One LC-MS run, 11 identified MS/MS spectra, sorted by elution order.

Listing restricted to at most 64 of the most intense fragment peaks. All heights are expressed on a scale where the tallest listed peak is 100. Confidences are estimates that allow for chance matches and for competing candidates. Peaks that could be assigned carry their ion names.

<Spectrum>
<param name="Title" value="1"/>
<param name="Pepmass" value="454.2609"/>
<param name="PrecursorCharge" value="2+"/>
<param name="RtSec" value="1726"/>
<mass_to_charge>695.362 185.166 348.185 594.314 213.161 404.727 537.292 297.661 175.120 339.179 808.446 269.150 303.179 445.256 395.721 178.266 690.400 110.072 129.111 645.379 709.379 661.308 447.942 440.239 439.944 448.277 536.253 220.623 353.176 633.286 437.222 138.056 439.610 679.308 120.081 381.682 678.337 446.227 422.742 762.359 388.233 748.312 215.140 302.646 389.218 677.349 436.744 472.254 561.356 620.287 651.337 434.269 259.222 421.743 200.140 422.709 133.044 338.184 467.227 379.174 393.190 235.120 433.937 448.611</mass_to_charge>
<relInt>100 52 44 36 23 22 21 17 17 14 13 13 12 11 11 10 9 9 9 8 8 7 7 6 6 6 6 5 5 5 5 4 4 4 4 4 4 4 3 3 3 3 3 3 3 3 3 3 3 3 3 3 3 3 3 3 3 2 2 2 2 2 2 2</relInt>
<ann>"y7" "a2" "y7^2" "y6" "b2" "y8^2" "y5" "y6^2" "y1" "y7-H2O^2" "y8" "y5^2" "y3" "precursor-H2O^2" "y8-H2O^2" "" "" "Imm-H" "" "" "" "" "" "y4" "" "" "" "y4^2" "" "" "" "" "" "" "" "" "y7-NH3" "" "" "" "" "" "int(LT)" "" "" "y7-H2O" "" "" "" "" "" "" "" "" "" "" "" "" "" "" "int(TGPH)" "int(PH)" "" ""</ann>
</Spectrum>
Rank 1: VLTGPHGAR
Conf.: 99%
Close rivals: none

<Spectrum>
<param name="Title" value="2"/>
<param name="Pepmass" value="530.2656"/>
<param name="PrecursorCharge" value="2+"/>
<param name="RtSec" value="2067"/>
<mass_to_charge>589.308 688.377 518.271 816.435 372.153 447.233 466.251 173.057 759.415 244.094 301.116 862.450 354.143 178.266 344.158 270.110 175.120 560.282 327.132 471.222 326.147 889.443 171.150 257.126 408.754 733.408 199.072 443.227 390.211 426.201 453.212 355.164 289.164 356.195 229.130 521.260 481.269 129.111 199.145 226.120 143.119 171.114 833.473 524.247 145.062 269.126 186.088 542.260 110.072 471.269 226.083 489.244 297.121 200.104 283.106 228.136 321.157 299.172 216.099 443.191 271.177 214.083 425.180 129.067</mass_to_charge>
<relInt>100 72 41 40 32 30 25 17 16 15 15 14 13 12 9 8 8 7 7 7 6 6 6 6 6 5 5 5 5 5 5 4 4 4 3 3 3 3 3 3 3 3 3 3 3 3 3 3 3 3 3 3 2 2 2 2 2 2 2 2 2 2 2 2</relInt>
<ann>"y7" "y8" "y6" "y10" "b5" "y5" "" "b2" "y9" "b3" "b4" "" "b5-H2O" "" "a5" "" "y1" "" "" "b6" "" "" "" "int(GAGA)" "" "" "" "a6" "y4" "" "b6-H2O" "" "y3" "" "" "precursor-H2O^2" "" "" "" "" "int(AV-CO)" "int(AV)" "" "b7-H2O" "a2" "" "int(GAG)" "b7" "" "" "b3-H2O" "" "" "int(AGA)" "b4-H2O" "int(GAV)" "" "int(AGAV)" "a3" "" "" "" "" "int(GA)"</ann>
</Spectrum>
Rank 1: DGAGAVAAGTGGR
Conf.: 99%
Close rivals: none

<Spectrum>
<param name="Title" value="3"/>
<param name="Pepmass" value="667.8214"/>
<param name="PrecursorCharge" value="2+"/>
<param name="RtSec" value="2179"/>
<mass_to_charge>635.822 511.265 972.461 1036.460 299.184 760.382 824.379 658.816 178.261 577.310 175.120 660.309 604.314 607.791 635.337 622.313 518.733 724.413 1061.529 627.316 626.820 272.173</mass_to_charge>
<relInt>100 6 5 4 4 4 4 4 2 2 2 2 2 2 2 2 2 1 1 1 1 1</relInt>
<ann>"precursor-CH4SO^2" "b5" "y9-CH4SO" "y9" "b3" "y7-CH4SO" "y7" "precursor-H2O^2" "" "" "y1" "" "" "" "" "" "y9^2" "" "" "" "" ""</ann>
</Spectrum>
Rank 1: AARPDAM[Oxidation]IC[Carbamidomethyl]TGR
Conf.: 90%
Close rivals: none

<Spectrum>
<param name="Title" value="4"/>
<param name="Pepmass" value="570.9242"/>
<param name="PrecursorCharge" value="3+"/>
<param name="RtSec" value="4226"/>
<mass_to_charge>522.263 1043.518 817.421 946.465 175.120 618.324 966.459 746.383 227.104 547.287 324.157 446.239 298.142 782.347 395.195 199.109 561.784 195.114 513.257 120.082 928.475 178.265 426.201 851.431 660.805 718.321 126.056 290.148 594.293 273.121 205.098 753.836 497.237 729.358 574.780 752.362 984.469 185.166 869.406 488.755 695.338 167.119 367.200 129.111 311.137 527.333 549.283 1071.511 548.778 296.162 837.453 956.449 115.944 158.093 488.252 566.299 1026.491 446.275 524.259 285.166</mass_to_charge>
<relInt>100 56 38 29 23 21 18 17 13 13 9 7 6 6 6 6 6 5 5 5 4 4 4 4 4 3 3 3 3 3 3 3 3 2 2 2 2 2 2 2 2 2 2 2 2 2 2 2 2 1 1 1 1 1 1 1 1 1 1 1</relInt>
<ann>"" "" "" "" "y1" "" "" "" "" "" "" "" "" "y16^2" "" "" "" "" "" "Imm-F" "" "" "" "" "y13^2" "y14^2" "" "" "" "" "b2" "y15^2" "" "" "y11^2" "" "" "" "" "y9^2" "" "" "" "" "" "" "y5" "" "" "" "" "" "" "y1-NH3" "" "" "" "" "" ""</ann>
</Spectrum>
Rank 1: FGADGDGDGRVDMVGSR
Conf.: 90%
Close rivals: none

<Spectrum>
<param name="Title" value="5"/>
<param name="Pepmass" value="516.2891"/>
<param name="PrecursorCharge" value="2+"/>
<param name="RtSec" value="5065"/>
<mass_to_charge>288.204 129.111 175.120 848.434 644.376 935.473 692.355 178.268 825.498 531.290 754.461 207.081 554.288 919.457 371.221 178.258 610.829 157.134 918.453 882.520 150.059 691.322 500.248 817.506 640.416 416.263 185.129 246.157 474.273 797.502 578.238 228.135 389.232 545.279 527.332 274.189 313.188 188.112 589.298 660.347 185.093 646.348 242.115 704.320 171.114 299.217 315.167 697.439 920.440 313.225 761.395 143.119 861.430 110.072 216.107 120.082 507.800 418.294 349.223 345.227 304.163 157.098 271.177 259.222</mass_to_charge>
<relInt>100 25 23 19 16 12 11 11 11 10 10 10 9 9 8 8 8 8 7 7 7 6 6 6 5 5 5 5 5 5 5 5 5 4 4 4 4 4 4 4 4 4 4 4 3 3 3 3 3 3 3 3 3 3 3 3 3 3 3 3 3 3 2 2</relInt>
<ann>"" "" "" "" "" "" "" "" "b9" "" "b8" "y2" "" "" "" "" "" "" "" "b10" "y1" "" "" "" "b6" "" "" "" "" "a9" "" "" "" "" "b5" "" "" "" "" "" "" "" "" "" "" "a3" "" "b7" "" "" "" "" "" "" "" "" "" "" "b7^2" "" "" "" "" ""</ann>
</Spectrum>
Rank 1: RAVTVLGGAGM
Conf.: 99%
Close rivals: none
Further peaks fit a co-eluting peptide: LGGLIC[Carbamidomethyl]NER/2 at m/z 516.27, with b2 171.114, y1 175.120, b3 228.135, y2 304.163, y4 578.238, y5 691.322, y7 861.430, y8 918.453

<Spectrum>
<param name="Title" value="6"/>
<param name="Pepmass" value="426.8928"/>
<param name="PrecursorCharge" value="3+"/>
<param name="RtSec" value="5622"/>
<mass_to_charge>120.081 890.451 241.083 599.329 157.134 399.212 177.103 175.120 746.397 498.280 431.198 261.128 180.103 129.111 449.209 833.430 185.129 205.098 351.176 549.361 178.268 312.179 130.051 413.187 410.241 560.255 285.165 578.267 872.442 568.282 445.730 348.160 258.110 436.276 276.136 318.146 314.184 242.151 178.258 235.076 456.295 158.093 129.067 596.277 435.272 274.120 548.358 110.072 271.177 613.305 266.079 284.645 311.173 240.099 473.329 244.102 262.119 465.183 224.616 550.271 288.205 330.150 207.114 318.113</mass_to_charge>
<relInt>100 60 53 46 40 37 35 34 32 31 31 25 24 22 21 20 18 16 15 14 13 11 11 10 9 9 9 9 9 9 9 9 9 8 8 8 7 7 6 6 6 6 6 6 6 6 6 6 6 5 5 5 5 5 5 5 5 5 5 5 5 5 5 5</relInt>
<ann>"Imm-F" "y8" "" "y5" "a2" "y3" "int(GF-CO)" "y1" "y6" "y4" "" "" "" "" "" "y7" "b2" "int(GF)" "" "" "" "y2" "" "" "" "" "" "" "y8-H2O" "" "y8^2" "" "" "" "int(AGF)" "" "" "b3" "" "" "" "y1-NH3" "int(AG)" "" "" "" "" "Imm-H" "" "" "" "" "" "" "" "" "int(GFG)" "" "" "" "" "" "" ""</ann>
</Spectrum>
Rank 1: LAGFGSFTVSHR
Conf.: 99%
Close rivals: none

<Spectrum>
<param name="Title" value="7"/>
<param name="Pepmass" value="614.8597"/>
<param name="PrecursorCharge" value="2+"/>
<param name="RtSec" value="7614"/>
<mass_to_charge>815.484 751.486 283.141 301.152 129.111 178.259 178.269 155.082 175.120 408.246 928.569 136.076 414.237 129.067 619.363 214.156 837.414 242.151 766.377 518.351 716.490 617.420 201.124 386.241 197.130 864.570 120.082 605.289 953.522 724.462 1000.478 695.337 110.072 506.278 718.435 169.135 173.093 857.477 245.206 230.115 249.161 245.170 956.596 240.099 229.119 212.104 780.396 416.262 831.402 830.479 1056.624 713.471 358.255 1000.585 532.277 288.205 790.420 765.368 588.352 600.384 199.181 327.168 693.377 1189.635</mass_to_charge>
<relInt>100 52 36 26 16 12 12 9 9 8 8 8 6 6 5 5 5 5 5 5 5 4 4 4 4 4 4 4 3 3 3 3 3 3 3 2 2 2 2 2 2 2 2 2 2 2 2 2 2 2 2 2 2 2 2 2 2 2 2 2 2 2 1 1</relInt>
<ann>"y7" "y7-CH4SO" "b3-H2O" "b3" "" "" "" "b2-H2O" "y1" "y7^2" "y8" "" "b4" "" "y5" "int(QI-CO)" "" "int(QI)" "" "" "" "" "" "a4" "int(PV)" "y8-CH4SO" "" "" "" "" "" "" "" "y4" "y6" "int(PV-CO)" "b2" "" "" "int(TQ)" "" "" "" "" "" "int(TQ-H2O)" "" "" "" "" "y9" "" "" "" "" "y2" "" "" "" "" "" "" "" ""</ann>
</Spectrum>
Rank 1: ATQIPVLAM[Oxidation]LR
Conf.: 99%
Close rivals: none
Further peaks fit a co-eluting peptide: DLYAAYLEDR/2 at m/z 614.80, with b2 229.119, y4 532.277, y5 695.337, y6 766.377, y7 837.414, y8 1000.478

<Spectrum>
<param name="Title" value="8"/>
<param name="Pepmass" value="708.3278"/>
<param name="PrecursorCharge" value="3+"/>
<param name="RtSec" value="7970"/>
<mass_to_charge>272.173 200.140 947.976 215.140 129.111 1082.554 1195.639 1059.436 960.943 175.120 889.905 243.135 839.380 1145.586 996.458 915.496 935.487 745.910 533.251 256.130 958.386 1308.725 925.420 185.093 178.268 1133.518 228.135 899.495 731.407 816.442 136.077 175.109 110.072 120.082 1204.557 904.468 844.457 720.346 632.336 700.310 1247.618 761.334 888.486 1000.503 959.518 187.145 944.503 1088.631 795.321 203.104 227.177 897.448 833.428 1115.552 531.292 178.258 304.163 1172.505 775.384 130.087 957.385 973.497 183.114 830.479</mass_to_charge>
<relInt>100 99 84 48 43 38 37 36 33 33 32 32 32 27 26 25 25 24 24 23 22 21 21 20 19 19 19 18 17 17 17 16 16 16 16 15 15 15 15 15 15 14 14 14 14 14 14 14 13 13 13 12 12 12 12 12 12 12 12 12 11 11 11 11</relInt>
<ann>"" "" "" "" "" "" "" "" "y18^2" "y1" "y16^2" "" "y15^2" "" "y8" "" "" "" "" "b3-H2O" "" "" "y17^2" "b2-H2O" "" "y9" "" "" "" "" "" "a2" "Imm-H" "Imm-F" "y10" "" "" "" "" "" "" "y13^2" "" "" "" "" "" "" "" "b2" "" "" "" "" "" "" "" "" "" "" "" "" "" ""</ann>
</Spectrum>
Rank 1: TTAATGVDAMAHC[Carbamidomethyl]VEAFTNR
Conf.: 90%
Close rivals: none

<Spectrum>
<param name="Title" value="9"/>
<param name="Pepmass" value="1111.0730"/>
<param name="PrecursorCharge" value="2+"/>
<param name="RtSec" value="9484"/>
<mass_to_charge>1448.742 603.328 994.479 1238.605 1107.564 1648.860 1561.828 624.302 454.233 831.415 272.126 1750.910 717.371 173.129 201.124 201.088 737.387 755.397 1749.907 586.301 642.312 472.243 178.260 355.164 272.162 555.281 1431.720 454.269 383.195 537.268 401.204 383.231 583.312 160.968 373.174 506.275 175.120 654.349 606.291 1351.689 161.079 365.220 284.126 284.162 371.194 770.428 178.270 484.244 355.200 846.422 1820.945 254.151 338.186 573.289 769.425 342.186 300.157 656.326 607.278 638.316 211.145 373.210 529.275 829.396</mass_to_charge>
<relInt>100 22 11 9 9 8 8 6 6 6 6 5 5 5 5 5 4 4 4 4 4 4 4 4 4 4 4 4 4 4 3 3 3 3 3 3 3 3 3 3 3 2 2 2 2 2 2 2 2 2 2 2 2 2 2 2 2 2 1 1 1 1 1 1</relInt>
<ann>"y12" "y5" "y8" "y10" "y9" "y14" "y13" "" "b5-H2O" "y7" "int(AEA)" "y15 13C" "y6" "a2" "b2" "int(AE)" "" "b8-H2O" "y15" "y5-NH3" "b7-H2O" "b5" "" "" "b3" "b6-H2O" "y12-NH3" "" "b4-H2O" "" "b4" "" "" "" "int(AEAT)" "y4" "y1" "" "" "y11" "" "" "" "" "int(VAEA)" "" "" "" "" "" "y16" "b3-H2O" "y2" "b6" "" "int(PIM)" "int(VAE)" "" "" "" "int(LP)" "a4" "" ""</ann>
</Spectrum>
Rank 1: TVAEATSLPIMLYNNPPAYR
Conf.: 99%
Close rivals: none

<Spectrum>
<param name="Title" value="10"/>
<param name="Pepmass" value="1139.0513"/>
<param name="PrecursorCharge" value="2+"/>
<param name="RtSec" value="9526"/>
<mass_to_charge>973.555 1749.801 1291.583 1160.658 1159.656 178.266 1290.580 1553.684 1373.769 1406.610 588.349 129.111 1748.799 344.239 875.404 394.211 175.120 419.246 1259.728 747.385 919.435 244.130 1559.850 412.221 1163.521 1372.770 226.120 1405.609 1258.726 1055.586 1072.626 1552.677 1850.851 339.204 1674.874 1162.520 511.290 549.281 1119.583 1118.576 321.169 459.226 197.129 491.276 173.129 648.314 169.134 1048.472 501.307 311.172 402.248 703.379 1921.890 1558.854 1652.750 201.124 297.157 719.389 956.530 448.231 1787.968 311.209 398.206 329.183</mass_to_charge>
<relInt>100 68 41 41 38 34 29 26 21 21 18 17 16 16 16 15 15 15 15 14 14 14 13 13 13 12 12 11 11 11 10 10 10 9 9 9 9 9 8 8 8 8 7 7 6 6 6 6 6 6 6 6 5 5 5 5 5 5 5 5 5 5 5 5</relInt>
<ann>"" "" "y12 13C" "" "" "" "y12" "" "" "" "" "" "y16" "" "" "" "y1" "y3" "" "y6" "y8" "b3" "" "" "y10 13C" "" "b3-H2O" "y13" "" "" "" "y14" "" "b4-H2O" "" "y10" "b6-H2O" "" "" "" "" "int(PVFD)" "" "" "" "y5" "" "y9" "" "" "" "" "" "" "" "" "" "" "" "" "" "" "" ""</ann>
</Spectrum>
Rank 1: GVSIATPVFDGANEGDVNDMLR
Conf.: 99%
Close rivals: none

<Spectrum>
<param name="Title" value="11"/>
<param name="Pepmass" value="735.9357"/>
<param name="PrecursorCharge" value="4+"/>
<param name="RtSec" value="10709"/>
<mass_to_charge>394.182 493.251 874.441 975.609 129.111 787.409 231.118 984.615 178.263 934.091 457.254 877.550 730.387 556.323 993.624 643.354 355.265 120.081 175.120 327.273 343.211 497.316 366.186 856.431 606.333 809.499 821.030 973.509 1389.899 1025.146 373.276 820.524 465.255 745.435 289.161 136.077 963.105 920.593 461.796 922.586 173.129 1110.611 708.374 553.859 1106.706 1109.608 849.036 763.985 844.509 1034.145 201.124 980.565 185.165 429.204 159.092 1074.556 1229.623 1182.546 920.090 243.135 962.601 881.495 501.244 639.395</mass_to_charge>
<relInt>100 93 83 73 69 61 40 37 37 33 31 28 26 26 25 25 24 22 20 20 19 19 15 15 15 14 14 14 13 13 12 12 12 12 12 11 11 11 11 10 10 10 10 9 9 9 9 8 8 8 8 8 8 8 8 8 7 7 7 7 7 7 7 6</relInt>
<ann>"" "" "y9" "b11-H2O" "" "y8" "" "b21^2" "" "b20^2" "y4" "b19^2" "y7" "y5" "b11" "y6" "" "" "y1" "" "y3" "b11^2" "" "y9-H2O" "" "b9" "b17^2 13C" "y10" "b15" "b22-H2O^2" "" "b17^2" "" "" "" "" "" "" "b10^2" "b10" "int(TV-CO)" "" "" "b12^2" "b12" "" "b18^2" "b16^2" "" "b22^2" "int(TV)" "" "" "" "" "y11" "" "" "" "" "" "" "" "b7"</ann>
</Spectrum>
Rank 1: GAVARLAIGLALVAIHLGGITVSGSSVNPAR
Conf.: 99%
Close rivals: none

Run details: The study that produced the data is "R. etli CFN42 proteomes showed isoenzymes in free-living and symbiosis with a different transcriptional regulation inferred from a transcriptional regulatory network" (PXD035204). organism=Rhizobium etli CFN 42. Conditions of this sample: strain: CFN42; material: bacteroids from root nodules; setting: symbiosis with Phaseolus vulgaris; time: 18 days post-inoculation. enzyme=trypsin. For these measurements the instrument was LTQ and fragmentation was done by HCD.